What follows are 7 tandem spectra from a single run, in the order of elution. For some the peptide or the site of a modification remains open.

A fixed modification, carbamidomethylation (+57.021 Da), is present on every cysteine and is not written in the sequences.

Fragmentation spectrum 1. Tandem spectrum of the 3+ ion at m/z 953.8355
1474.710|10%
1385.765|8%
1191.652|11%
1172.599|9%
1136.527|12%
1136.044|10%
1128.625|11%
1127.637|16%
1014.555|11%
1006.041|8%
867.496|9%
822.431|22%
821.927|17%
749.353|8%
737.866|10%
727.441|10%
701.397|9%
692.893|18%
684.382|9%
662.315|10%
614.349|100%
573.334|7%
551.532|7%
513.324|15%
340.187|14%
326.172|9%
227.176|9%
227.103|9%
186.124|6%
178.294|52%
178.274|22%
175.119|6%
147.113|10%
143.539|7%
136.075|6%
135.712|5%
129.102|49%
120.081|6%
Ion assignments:
147.11 → y1 +K
1474.71 → y13
737.87 → y13²⁺
227.18 → b2 +IL
867.50 → b8
1014.56 → b9 +F
1127.64 → b10 +L
692.89 → b12²⁺ +KE
1006.04 → b18²⁺
129.10 → y1-H2O
684.38 → b12-NH3²⁺
326.17 → EPV internal
120.08 → imm(F)
Best candidate: ILRPGGCLFLKEPVETAEVNNDKMK at M+1
Certainty: 0.90
Modified residues: only the fixed ones; Calculated mass: 2857.4830 Da; Source protein: Anamorsin (Ciapin1, Q8WTY4); Location: 86-110

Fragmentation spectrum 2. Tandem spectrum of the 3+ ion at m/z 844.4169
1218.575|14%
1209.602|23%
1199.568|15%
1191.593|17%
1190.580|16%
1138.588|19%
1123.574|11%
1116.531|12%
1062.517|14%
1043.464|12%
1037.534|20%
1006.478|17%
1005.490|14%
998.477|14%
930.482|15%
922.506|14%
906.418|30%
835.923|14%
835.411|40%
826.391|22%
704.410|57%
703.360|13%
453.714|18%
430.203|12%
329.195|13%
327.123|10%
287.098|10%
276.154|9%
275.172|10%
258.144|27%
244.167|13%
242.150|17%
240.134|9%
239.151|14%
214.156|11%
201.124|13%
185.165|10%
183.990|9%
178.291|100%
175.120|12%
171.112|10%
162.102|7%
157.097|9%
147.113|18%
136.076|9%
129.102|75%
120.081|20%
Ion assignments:
147.11 → y1 +K
704.41 → y6
922.51 → y8 +FA
1037.53 → y9 +D
1138.59 → y10 +T
906.42 → b8
453.71 → b8²⁺
1005.49 → b9 +V
1062.52 → b10 +G
1190.58 → b11 +Q
129.10 → y1-H2O
1191.59 → y11-H2O
239.15 → b2-NH3
120.08 → b2-NH3²⁺
136.08 → imm(Y)
Best candidate: VRYAACNAVGQMATDFAPGFQKK at M+1
Certainty: 0.90
Modified residues: only the fixed ones; Calculated mass: 2529.2257 Da; Source protein: Importin-5 (Ipo5, Q8BKC5); Location: 415-437

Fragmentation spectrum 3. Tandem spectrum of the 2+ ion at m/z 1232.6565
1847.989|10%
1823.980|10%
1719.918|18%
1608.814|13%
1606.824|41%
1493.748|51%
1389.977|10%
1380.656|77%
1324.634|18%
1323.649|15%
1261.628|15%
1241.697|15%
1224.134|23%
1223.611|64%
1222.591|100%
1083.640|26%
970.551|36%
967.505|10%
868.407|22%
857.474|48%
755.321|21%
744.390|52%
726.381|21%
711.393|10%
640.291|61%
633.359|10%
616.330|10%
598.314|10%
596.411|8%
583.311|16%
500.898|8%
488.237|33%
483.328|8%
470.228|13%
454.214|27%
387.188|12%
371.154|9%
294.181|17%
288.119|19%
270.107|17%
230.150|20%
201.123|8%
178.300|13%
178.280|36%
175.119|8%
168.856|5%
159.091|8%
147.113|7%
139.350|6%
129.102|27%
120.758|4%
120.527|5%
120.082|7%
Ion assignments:
147.11 → y1 +K
294.18 → y2 +F
454.21 → y3 +C
640.29 → y4 +W
755.32 → y5 +D
868.41 → y6 +L
1222.59 → y10
1323.65 → y11 +T
1380.66 → y12 +G
1493.75 → y13 +I
1606.82 → y14 +I
1719.92 → y15 +I
1847.99 → y16 +Q
288.12 → b3 +GTE
387.19 → b4 +V
488.24 → b5 +T
616.33 → b6 +K
744.39 → b7 +Q
857.47 → b8 +I
970.55 → b9 +I
1083.64 → b10 +I
1241.70 → b12 +GT
129.10 → y1-H2O
270.11 → b3-H2O
470.23 → b5-H2O
598.31 → b6-H2O
726.38 → b7-H2O
201.12 → VT internal
230.15 → TK internal
483.33 → KQII internal
583.31 → PGTVLD internal
120.08 → imm(F)
159.09 → imm(W)
Best candidate: GTEVTKQIIIGTPGTVLDWCFK at M+1
Certainty: 0.99
Modified residues: only the fixed ones; Calculated mass: 2462.2879 Da; Source protein: ATP-dependent RNA helicase DDX25 (Ddx25, Q9QY15); Location: 212-233

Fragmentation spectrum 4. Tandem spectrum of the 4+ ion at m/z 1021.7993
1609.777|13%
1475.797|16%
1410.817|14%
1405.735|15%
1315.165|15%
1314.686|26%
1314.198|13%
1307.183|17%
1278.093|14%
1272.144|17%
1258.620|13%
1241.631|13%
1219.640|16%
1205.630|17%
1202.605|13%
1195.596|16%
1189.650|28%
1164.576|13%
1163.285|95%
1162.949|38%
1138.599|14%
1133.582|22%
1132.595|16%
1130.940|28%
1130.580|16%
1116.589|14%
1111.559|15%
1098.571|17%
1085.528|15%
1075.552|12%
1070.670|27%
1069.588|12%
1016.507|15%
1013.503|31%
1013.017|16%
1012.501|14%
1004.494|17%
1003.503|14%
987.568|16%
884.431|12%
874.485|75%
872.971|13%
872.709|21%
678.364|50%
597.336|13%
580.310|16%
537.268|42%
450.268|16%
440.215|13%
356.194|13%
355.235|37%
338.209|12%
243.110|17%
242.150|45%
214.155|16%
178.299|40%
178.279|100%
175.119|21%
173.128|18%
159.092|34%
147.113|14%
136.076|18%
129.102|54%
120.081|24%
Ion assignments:
147.11 → y1 +K
450.27 → y4 +VGF
678.36 → y6 +PM
874.49 → y8 +PV
987.57 → y9 +I
1475.80 → y26²⁺
1162.95 → y32³⁺
242.15 → b2 +QL
355.24 → b3 +L
597.34 → b5 +QN
129.10 → y1-H2O
338.21 → b3-NH3
580.31 → b5-NH3
1205.63 → b22-NH3²⁺
214.16 → a2
356.19 → LQN internal
440.22 → PAGVD internal
537.27 → PPAGVD internal
120.08 → imm(F)
159.09 → imm(W)
1163.29 → y32³⁺+i
Best candidate: QLLQNPPAGVDPIIWEQAKVDNPDSEKLIPVPMVGFK at M+1
Certainty: 0.90
Modified residues: none; Calculated mass: 4082.1551 Da; Source protein: Nuclear pore complex protein Nup54 (Nup54, Q8BTS4); Location: 298-334

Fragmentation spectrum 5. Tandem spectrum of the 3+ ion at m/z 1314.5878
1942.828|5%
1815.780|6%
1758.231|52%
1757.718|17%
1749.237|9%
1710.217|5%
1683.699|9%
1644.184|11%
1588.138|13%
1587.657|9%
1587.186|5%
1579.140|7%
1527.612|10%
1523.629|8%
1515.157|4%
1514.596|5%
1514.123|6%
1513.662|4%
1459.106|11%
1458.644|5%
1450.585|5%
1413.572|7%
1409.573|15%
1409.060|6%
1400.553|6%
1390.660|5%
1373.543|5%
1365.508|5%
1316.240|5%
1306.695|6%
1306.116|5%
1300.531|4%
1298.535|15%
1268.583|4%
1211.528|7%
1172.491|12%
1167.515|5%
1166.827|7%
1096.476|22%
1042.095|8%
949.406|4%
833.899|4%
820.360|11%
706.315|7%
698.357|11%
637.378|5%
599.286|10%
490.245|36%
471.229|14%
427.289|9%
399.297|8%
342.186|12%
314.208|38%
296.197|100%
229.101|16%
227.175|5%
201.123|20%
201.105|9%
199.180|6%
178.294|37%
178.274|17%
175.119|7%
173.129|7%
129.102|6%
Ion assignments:
175.12 → y1 +R
490.25 → y4 +PMS
706.32 → y6 +SE
820.36 → y7 +N
949.41 → y8 +E
1096.48 → y9 +F
1298.54 → y11 +SD
1413.57 → y12 +D
1527.61 → y13 +N
1683.70 → y15 +GV
1373.54 → y24²⁺
1409.06 → y25²⁺ +A
1757.72 → y31²⁺
201.12 → b2 +LS
314.21 → b3 +I
427.29 → b4 +L
1400.55 → y25-NH3²⁺
1514.12 → y27-NH3²⁺
1749.24 → y31-NH3²⁺
296.20 → b3-H2O
637.38 → b6-H2O
173.13 → a2
399.30 → a4
199.18 → IL-CO internal
201.11 → PM-CO internal
227.18 → IL internal
229.10 → PM internal
342.19 → LPM internal
471.23 → PMLE internal
599.29 → PMLEQ internal
698.36 → PMLEQV internal
1409.57 → y25²⁺+i
1758.23 → y31²⁺+i
Best candidate: LSILPMLEQVANSGSCHYQEGVNDSDFENSEPMSR at M+1
Certainty: 0.65
Runners-up: LSILPMLEQ(deam)VANSGSCHYQEGVNDSDFENSEPMSR 0.15; LSILPMLEQVAN(deam)SGSCHYQEGVNDSDFENSEPMSR 0.05
Source protein: Synaptonemal complex protein 1 (Sycp1, Q62209); Location: 67-101

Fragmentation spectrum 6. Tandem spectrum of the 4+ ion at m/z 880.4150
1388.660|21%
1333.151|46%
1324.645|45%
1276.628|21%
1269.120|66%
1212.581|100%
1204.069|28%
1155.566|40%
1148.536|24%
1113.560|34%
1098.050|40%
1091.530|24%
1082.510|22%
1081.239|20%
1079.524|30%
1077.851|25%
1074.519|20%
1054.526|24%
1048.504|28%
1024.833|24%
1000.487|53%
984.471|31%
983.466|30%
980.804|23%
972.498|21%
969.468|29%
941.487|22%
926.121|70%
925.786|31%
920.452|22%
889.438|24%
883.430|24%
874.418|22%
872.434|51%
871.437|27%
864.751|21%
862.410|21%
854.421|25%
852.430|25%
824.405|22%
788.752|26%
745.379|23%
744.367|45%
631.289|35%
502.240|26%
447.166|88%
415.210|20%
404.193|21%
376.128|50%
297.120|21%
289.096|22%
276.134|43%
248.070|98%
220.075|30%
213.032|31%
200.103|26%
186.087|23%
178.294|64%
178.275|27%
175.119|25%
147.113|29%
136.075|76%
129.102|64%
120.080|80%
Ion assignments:
147.11 → y1 +K
415.21 → y3 +HM
502.24 → y4 +S
631.29 → y5 +E
744.37 → y6 +L
872.43 → y7 +Q
1000.49 → y8 +Q
1113.56 → y9 +L
1276.63 → y10 +Y
1054.53 → y17²⁺
1098.05 → y18²⁺ +S
1155.57 → y19²⁺ +D
1212.58 → y20²⁺ +N
1269.12 → y21²⁺ +I
1333.15 → y22²⁺ +Q
980.80 → y24³⁺ +FQ
248.07 → b2 +SC
376.13 → b3 +Q
447.17 → b4 +A
129.10 → y1-H2O
854.42 → y7-H2O
983.47 → y8-NH3
1388.66 → y11-NH3
972.50 → y16-NH3²⁺
1204.07 → y20-NH3²⁺
1324.65 → y22-NH3²⁺
220.08 → a2
200.10 → QA internal
276.13 → FQ internal
289.10 → CQ internal
404.19 → FQQ internal
120.08 → imm(F)
136.08 → imm(Y)
984.47 → y8-NH3+i
Best candidate: SCQAMFQQINDSFRLGTQEYLQQLESHMK at M+1
Certainty: 0.99
Modified residues: only the fixed ones; Calculated mass: 3516.6224 Da; Source protein: Enhancer of mRNA-decapping protein 4 (Edc4, Q3UJB9); Location: 1134-1162

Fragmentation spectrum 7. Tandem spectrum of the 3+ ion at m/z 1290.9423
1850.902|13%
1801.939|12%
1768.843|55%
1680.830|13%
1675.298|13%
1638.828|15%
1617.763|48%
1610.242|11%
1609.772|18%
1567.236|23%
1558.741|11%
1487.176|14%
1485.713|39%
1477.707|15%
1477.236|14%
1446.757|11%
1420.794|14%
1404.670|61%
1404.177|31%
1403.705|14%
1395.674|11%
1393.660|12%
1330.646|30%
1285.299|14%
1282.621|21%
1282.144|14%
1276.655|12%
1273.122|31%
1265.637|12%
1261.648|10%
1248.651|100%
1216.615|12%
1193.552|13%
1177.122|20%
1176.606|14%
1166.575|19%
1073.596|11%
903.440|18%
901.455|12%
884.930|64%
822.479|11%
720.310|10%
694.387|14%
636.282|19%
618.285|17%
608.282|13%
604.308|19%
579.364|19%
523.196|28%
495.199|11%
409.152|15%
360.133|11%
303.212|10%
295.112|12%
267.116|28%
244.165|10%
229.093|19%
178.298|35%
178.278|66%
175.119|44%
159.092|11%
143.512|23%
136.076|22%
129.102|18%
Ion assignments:
175.12 → y1 +R
303.21 → y2 +K
579.36 → y4 +YI
694.39 → y5 +D
822.48 → y6 +K
1420.79 → y11
1638.83 → y13 +SM
1801.94 → y14 +Y
901.46 → y14²⁺
1166.58 → y19²⁺
1273.12 → y21²⁺ +NV
1330.65 → y22²⁺ +D
1404.18 → y23²⁺ +F
1485.71 → y24²⁺ +Y
1567.24 → y25²⁺ +Y
1617.76 → y26²⁺ +T
295.11 → b2 +YM
409.15 → b3 +N
523.20 → b4 +N
636.28 → b5 +I
1395.67 → y23-NH3²⁺
1558.74 → y25-NH3²⁺
720.31 → b6-NH3
267.12 → a2
495.20 → a4
608.28 → a5
360.13 → MNN internal
136.08 → imm(Y)
1404.67 → y23²⁺+i
Best candidate: YMNNITYYFDNVSSNEIYSMDQELLKDYIKR at M+1
Certainty: 0.99
Modified residues: none; Calculated mass: 3868.7964 Da; Source protein: La-related protein 1 (Larp1, Q6ZQ58); Location: 354-384

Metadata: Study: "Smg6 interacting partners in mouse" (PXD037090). The sample analysed here came from Mus musculus. Conditions of this sample: material: chromatoid body from testis; genotype: control (Smg6 floxed, Ngn3-Cre negative); extract: DDX4 immunoprecipitation (chromatoid body isolation). The peptides come from proteins digested with trypsin. Acquired on LTQ Orbitrap Elite with HCD.